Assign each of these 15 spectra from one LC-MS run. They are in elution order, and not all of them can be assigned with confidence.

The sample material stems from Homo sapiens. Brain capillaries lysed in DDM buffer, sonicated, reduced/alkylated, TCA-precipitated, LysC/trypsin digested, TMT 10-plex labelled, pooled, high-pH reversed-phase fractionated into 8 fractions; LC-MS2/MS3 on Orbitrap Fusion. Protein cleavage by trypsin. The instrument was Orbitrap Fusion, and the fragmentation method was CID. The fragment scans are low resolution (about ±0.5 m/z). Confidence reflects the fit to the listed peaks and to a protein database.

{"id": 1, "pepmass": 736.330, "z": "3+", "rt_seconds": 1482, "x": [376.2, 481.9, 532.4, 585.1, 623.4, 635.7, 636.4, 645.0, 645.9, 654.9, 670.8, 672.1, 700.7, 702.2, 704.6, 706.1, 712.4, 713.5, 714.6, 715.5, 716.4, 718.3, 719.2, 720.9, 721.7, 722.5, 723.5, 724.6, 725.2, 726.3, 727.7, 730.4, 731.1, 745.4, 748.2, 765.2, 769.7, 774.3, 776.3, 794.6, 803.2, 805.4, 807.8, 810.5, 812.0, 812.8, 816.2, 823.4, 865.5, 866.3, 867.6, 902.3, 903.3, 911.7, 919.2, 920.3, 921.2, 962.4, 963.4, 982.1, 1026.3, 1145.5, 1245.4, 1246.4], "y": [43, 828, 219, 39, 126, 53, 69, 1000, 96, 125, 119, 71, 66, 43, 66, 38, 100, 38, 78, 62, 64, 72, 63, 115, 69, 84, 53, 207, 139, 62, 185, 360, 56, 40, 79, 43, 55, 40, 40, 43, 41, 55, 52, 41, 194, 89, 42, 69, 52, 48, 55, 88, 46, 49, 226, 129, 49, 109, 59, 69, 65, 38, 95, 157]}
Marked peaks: 645.0 = y10++; 481.9 = y7++; 919.2 = b8+; 532.4 = y8++; 812.0 = y13++; 920.3 = b8+ iso1; 623.4 = b11++; 962.4 = y7+; 1245.4 = b11+; 902.3 = b8-NH3+; 748.2 = b6+; 963.4 = y7+ iso1; 805.4 = b7+; 865.5 = y6+; 903.3 = b8-NH3+ iso1; 585.1 = b5+
Call: C[Carbamidomethyl]SSSYYGNPQTPGGSC[Carbamidomethyl]QK[TMT6plex]
Confidence in the match: strong, 90%

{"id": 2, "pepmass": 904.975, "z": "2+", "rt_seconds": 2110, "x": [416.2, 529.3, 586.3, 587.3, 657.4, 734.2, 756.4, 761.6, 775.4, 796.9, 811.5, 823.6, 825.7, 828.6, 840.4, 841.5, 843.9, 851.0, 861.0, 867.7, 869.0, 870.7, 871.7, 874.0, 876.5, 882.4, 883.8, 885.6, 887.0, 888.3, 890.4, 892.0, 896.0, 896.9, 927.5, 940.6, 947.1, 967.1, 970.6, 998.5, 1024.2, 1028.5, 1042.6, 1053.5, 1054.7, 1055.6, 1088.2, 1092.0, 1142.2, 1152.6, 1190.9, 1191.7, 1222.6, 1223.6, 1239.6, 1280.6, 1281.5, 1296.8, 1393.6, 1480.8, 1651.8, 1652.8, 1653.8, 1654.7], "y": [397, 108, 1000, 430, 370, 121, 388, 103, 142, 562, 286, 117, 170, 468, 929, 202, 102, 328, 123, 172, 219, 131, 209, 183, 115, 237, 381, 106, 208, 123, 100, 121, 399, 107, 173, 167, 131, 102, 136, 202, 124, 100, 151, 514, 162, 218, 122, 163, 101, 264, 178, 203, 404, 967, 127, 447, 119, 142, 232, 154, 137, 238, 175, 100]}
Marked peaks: -
Call: no peptide assigned

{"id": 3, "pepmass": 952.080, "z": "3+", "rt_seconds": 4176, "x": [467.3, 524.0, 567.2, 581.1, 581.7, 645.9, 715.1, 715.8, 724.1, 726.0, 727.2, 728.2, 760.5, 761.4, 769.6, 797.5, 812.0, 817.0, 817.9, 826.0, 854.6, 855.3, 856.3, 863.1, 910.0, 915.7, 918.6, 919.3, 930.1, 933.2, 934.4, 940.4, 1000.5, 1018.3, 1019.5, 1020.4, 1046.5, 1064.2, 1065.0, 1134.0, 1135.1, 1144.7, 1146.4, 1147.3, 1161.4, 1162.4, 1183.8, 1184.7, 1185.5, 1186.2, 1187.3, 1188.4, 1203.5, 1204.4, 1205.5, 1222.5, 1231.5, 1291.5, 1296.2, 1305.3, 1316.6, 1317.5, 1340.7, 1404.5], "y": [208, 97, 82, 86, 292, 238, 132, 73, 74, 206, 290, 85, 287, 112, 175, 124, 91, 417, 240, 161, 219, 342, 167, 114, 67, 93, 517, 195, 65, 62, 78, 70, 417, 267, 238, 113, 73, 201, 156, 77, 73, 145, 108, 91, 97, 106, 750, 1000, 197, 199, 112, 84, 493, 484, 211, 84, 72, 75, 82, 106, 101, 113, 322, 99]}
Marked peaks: 918.6 = b13++; 1203.5 = y10+; 817.0 = b11-H2O++; 855.3 = y7+; 727.2 = y6+; 1018.3 = y8+ or y17++; 645.9 = b8++; 854.6 = b12++; 467.3 = b5++; 726.0 = b9++; 1064.2 = b15++; 769.6 = b10++; 856.3 = y7+ iso1; 826.0 = b11++; 1146.4 = y9+; 1316.6 = y11+; 1161.4 = b7+; 524.0 = b6++; 1147.3 = y9+ iso1; 581.1 = b7++; 728.2 = y6+ iso1; 567.2 = y5+; 1046.5 = b6+; 933.2 = b5+
Call: [TMT6plex]-YQC[Carbamidomethyl]HDIDEC[Carbamidomethyl]SLGQYQC[Carbamidomethyl]SSFAR via the M+1 peak
Confidence in the match: weak, 60%
Other candidates: [TMT6plex]-YQC[Carbamidomethyl]HDIDEC[Carbamidomethyl]SLGQ[Deamidated]YQC[Carbamidomethyl]SSFAR [very weak, 15%]; [TMT6plex]-YQC[Carbamidomethyl]HDIDEC[Carbamidomethyl]SLGQYQ[Deamidated]C[Carbamidomethyl]SSFAR [very weak, 5%]; something else [very weak, 20%]

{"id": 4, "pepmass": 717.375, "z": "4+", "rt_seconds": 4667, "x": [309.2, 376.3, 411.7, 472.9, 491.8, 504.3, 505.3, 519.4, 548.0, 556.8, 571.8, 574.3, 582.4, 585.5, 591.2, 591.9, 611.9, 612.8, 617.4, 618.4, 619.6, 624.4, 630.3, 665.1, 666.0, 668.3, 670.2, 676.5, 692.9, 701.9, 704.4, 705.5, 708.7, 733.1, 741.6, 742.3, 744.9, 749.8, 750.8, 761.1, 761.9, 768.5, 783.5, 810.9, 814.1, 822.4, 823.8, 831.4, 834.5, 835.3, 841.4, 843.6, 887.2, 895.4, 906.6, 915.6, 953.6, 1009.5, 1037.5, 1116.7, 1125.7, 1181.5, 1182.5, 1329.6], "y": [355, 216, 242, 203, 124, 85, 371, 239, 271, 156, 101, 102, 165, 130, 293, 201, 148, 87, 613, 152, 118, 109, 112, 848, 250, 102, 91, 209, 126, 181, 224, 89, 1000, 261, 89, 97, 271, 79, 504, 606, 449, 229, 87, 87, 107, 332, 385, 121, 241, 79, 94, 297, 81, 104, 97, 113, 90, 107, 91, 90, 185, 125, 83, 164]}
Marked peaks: 617.4 = y4+; 309.2 = y4++; 843.6 = y16++; 733.1 = b14++; 376.3 = y1+; 676.5 = b13++; 1125.7 = b23++; 701.9 = y13++; 618.4 = y4+ iso1; 1181.5 = b11+; 915.6 = y18++; 574.3 = b4+; 841.4 = b7+; 1037.5 = b9+; 1116.7 = b23-H2O++; 504.3 = y3+; 1182.5 = b11+ iso1; 887.2 = y17++
Call: [TMT6plex]-GETGPP[Oxidation]GPVGSP[Oxidation]GLP[Oxidation]GAIGTDGTP[Oxidation]GAK[TMT6plex]
Confidence in the match: very weak, 35%
Other candidates: something else [moderate, 65%]

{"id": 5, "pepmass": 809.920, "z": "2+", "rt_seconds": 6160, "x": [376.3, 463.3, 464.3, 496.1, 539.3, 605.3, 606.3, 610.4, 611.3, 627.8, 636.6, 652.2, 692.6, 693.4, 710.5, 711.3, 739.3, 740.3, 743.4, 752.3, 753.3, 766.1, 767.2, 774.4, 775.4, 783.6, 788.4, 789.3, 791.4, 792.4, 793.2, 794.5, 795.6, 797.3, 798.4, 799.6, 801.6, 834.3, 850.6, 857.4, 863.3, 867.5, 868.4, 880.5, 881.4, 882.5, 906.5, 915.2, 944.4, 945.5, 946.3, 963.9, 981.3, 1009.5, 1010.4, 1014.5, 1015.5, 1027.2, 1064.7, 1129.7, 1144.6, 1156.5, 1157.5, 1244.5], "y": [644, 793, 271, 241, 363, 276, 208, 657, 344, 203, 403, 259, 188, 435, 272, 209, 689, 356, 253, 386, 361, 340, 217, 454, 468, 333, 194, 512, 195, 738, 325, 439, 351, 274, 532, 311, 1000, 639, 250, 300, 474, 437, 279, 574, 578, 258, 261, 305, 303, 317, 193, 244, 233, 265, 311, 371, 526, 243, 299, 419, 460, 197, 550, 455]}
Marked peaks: 463.3 = y2+; 739.3 = y4+; 610.4 = y3+; 376.3 = y1+; 880.5 = b7+; 774.4 = y10++; 867.5 = y5+; 752.3 = b6+; 1014.5 = y6+; 740.3 = y4+ iso1; 611.3 = y3+ iso1; 868.4 = y5+ iso1; 605.3 = b5+; 464.3 = y2+ iso1; 1009.5 = b8+; 1156.5 = b9+
Call: AYIQEFQEFSK[TMT6plex]
Confidence in the match: very strong, 99%

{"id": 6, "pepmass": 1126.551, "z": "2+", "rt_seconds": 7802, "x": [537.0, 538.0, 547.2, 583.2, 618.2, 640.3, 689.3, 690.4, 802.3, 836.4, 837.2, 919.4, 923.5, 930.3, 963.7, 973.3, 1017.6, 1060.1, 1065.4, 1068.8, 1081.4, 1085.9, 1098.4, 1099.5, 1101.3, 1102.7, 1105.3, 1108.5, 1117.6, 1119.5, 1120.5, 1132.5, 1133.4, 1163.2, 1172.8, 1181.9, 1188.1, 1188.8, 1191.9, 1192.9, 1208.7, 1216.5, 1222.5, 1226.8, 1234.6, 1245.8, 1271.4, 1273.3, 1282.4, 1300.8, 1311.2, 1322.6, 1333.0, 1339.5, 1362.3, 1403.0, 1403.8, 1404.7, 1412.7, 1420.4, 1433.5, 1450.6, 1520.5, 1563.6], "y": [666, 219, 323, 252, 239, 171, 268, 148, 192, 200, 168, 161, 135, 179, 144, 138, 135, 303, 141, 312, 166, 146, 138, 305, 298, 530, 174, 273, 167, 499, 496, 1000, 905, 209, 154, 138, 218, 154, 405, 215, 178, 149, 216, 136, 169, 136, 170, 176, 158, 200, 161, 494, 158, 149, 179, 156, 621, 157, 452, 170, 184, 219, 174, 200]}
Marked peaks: 1132.5 = b9+; 1133.4 = b9+ iso1; 1120.5 = y8+; 1322.6 = y10+; 547.2 = b3+; 689.3 = b5+; 618.2 = b4+ or y9++; 1450.6 = y11+; 1563.6 = y12+; 802.3 = b6+; 1433.5 = y11-NH3+; 1117.6 = prec-H2O++; 690.4 = b5+ iso1
Call: [TMT6plex]-EGMAALQSDPWQQ[Deamidated]ELYR
Confidence in the match: very weak, 35%
Other candidates: [TMT6plex]-EGMAALQSDPWQ[Deamidated]QELYR [very weak, 30%]; [TMT6plex]-EGMAALQSDPWQQELYR via the M+1 peak [very weak, 5%]; something else [very weak, 30%]

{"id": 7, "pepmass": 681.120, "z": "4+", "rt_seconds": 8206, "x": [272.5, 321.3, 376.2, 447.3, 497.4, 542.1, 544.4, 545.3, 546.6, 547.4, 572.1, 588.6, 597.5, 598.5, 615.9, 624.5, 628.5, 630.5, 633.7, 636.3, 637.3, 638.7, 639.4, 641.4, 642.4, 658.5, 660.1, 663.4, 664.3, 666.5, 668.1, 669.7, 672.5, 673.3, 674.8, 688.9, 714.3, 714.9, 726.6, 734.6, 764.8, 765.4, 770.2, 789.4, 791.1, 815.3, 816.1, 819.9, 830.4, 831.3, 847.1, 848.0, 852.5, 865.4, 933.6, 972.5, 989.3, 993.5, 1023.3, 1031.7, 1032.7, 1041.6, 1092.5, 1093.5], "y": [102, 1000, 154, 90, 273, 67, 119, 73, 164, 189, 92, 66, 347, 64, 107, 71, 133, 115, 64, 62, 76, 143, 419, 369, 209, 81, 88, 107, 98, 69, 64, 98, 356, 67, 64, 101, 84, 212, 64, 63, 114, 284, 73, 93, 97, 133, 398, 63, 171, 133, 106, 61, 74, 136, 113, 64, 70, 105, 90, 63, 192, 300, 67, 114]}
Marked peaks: 321.3 = y4++; 641.4 = y4+; 597.5 = b9++; 830.4 = b6+; 376.2 = y1+; 865.4 = y15++; 628.5 = y10++; 544.4 = y3+; 764.8 = y13++; 847.1 = b14++; 993.5 = b7+; 447.3 = y2+; 660.1 = b4+; 624.5 = y4-NH3+; 1092.5 = b8+; 1031.7 = y18++
Call: [TMT6plex]-SDIDAVYVTTN[Deamidated]GIIATSEPPAK[TMT6plex]
Confidence in the match: strong, 90%

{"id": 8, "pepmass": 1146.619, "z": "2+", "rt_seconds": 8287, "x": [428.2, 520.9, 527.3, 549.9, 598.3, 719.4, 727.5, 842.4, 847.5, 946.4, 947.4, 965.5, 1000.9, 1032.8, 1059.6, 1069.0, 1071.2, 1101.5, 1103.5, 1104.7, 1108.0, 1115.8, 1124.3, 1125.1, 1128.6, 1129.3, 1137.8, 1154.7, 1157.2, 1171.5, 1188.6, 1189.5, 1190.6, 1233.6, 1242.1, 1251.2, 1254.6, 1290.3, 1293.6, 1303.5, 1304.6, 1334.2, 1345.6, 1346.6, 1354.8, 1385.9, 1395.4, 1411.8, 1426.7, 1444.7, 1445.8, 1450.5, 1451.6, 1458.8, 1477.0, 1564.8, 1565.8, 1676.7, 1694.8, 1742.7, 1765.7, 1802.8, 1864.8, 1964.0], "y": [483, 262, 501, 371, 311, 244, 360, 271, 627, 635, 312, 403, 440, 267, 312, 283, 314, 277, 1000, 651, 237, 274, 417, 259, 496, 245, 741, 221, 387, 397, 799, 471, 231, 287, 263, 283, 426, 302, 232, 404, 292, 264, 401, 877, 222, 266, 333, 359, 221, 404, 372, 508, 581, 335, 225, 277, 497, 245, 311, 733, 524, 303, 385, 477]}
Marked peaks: 1346.6 = b10+; 1188.6 = y8+; 1137.8 = prec-H2O++; 946.4 = y6+; 847.5 = y5+; 1765.7 = y13+; 1450.5 = y10+; 527.3 = b3+; 1565.8 = y11+; 428.2 = b2+; 1964.0 = y15+; 1189.5 = y8+ iso1; 1303.5 = y9+; 1864.8 = y14+; 727.5 = b5+; 1059.6 = y7+; 947.4 = y6+ iso1; 598.3 = b4+; 1694.8 = y12+; 1802.8 = b14+; 1304.6 = y9+ iso1; 1233.6 = b9+; 842.4 = b6+; 1676.7 = y12-H2O+
Call: [TMT6plex]-VVVAEN[Deamidated]FDEIVNNENK[TMT6plex]
Confidence in the match: strong, 90%

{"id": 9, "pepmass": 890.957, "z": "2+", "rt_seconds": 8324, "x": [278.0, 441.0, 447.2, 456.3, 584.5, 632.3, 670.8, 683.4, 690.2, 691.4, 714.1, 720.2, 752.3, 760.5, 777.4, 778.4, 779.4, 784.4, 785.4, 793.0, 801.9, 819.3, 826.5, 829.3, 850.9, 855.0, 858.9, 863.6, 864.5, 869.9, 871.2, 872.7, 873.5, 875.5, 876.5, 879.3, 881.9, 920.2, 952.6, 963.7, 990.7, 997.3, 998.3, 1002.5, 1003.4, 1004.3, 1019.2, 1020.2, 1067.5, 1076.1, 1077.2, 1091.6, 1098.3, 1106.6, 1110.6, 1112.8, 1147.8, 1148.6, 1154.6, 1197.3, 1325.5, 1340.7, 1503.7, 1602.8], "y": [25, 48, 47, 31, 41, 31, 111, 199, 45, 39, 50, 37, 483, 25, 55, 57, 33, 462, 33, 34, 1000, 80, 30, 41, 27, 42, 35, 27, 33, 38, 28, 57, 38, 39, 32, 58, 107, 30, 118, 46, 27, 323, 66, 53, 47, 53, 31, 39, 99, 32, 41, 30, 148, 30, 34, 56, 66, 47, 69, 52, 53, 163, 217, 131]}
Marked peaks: 784.4 = b5+; 997.3 = y9+; 1503.7 = b12+; 683.4 = b4+; 1340.7 = b11+; 1098.3 = y10+; 1602.8 = b13+; 952.6 = b7+; 881.9 = prec-H2O++; 1067.5 = b8+; 1154.6 = b9+; 998.3 = y9+ iso1; 1325.5 = y12+; 1197.3 = y11+; 714.1 = y6+; 441.0 = y3+; 829.3 = y7+; 584.5 = b3+; 785.4 = b5+ iso1; 864.5 = b6-NH3+; 456.3 = b2+; 863.6 = b6-H2O+; 278.0 = y2+
Call: [TMT6plex]-LLQVTPADSGEYVC[Carbamidomethyl]
Confidence in the match: very strong, 99%
Cleavage: one end was not made by the enzyme

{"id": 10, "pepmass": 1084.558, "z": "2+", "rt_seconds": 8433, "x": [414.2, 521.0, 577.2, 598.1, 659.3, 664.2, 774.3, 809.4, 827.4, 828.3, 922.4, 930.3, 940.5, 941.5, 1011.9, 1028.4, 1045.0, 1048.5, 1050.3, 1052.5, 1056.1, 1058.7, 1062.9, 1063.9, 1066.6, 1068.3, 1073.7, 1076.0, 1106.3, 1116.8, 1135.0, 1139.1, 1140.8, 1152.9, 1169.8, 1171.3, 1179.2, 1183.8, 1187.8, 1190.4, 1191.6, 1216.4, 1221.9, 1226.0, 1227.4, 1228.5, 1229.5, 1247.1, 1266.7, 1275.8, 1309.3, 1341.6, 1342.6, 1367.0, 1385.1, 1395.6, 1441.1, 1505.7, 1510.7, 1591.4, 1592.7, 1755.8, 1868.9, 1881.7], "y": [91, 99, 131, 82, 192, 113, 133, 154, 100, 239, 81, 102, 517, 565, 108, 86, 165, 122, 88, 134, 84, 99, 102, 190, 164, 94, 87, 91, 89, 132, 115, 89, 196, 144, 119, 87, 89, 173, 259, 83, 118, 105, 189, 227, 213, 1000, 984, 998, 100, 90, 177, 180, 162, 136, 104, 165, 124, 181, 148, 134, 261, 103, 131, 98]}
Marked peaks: 1228.5 = y10+; 940.5 = b6+; 659.3 = y5+; 1341.6 = y11+; 1342.6 = y11+ iso1; 809.4 = b5-H2O+; 774.3 = y6+; 577.2 = b3+; 664.2 = b4+; 827.4 = b5+; 414.2 = b2+; 922.4 = b6-H2O+
Call: [TMT6plex]-ALYSYIPQNDDELELR
Confidence in the match: strong, 90%
Cleavage: one end was not made by the enzyme

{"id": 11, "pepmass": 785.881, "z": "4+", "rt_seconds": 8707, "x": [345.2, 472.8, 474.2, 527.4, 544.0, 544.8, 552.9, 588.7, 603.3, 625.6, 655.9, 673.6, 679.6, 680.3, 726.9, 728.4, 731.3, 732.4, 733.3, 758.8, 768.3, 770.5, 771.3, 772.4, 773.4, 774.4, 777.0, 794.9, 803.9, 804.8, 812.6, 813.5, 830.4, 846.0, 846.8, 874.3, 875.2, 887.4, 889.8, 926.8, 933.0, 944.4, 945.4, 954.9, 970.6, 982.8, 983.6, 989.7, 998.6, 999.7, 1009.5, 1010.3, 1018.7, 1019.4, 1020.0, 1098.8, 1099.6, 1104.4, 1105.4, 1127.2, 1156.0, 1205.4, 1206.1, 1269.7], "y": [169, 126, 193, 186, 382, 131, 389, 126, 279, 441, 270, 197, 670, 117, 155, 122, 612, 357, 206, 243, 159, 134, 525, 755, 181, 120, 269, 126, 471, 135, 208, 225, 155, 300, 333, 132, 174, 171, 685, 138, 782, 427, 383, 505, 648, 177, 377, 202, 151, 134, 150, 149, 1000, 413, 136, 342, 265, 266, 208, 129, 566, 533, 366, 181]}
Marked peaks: 1018.7 = b18++; 731.3 = y6+; 1156.0 = b21++; 1205.4 = b22++; 954.9 = b16++; 944.4 = y9+ or y18++; 552.9 = y10++; 732.4 = y6+ iso1; 1098.8 = b19++; 846.0 = b14++; 603.3 = y5+; 1104.4 = y10+; 1105.4 = y10+ iso1; 474.2 = y4+; 982.8 = b17++; 887.4 = y8+; 345.2 = y3+; 830.4 = y7+; 1009.5 = b18-H2O++; 770.5 = b5+; 874.3 = b15++; 1127.2 = b20++; 472.8 = y9++
Call: [TMT6plex]-LGQLEGLLQAHGDEGC[Carbamidomethyl]GAC[Carbamidomethyl]GGVQEELGR via the M+1 peak
Confidence in the match: very weak, 35%
Other candidates: [TMT6plex]-LGQLEGLLQ[Deamidated]AHGDEGC[Carbamidomethyl]GAC[Carbamidomethyl]GGVQEELGR [very weak, 30%]; [TMT6plex]-LGQ[Deamidated]LEGLLQAHGDEGC[Carbamidomethyl]GAC[Carbamidomethyl]GGVQEELGR [very weak, 15%]; something else [very weak, 20%]

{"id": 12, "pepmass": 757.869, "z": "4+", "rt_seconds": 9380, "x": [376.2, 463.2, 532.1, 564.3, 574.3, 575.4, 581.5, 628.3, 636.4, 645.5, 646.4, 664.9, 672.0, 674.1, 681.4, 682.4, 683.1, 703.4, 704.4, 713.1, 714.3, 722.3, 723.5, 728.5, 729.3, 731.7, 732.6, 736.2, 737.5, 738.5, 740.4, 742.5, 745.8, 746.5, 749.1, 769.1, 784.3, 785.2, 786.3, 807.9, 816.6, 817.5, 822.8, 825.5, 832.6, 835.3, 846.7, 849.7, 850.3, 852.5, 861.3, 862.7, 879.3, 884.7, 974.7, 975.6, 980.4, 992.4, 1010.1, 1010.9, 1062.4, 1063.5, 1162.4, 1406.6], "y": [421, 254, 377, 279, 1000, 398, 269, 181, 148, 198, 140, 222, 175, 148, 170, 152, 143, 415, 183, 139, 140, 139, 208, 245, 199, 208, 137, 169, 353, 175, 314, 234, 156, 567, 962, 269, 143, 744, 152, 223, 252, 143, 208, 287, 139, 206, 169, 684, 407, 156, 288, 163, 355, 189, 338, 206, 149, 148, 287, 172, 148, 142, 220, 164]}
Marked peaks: 574.3 = b3+; 746.5 = y12++; 376.2 = y1+; 575.4 = b3+ iso1; 974.7 = b16++; 861.3 = b14++; 825.5 = b13++; 564.3 = y3+; 769.1 = b12++; 463.2 = y2+; 835.3 = a6+; 992.4 = b7+ or y7-NH3+
Call: [TMT6plex]-NDDDSSEAMNDILAQVATNTETSK[TMT6plex] via the M+1 peak
Confidence in the match: moderate, 75%
Other candidates: something else [very weak, 25%]

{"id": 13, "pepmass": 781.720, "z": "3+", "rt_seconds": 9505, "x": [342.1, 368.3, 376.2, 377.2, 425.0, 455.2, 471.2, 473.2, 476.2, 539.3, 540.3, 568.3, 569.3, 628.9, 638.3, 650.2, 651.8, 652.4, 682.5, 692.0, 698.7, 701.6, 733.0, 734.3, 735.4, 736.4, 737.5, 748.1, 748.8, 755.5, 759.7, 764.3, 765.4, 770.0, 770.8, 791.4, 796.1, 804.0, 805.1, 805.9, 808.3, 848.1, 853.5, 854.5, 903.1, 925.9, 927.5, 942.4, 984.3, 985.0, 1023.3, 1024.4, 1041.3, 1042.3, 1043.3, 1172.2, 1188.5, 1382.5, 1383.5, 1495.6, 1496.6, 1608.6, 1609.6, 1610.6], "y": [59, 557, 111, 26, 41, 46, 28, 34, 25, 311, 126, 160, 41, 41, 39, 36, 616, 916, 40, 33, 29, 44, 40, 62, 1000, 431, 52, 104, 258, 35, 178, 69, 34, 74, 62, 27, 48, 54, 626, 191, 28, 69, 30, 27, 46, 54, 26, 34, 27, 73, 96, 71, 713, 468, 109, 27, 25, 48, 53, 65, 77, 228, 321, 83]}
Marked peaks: 735.4 = y4+; 1041.3 = b9+; 805.1 = b14++; 651.8 = y9++; 368.3 = y4++; 1042.3 = b9+ iso1; 736.4 = y4+ iso1; 539.3 = y2+; 748.8 = b13++; 1608.6 = b14+; 540.3 = y2+ iso1; 376.2 = y1+; 1023.3 = b9-H2O+; 1024.4 = b9-H2O+ iso1; 1495.6 = b13+; 1382.5 = b12+; 903.1 = b16++; 701.6 = y10++; 638.3 = y3+; 942.4 = b8+; 853.5 = b15++; 377.2 = y1+ iso1
Call: WDGEGSM[Oxidation]YVPEDLLPVYK[TMT6plex]
Confidence in the match: strong, 90%

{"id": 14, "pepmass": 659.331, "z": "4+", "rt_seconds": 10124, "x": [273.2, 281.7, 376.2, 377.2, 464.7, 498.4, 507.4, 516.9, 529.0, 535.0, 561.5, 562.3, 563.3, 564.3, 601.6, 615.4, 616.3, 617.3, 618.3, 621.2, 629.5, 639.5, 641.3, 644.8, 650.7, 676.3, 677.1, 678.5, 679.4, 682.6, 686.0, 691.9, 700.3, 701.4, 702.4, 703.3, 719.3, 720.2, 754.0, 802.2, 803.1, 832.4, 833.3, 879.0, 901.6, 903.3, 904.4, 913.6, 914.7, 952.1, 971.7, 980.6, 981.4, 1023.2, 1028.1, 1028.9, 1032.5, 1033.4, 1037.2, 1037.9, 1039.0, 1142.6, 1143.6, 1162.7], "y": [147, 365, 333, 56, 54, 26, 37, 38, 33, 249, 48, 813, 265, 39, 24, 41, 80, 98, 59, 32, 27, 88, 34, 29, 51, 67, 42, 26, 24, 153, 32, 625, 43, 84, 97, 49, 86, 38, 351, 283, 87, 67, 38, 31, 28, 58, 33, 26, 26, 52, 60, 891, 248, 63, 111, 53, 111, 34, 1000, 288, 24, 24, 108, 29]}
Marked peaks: 1037.2 = b19++; 980.6 = b18++; 562.3 = y2+; 281.7 = y2++; 376.2 = b3+ or y1+; 802.2 = y12++; 563.3 = y2+ iso1; 535.0 = y12+++; 1032.5 = b9+; 1028.1 = b19-H2O++; 639.5 = y15+++; 719.3 = b6+; 701.4 = b6-H2O+; 832.4 = b7+; 903.3 = b8+; 952.1 = b17++; 833.3 = b7+ iso1; 720.2 = b6+ iso1; 1033.4 = b9+ iso1; 904.4 = b8+ iso1
Call: IDFEDVIAEPEGTHSFDGIWK[TMT6plex]
Confidence in the match: strong, 90%

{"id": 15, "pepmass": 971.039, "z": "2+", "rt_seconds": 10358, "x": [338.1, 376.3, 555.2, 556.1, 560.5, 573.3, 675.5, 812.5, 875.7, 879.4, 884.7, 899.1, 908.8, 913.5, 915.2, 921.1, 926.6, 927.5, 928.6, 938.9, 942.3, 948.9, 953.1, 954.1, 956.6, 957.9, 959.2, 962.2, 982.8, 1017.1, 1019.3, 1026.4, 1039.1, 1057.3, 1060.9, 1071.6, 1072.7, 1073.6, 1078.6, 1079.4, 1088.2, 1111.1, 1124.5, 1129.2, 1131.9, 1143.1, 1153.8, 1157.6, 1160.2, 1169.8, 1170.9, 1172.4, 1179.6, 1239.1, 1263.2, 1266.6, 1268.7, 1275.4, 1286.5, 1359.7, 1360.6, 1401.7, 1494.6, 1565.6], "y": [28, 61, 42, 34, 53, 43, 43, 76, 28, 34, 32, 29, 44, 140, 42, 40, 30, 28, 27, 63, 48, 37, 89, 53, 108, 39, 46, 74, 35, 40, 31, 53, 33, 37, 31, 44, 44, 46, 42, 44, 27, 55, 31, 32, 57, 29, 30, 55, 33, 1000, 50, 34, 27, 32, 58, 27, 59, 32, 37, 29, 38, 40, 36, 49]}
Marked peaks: 913.5 = y6+; 812.5 = y5+; 376.3 = y1+; 1268.7 = y9-H2O+; 1157.6 = y8+; 560.5 = y3+; 675.5 = y4+; 1401.7 = y10+; 1494.6 = b13+; 338.1 = b3-H2O+; 1266.6 = b11+
Call: LLEALDEMLTHDIAK[TMT6plex]
Confidence in the match: strong, 90%